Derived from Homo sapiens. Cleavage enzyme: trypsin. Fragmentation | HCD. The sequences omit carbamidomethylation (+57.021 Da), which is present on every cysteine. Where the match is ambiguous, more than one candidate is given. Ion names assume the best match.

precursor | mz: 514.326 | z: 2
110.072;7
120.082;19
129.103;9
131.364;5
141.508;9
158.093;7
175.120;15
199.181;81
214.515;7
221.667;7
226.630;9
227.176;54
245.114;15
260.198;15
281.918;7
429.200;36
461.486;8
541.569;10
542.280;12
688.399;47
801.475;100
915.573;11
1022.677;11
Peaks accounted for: imm(F) = 120.082; y1-NH3 = 158.093; y1 = 175.120
Candidate sequences:
1. [Acetyl]-ALLFIPRR 0.60
2. LLIDEAILK 0.15
Precursor neutral mass: 1026.637 Da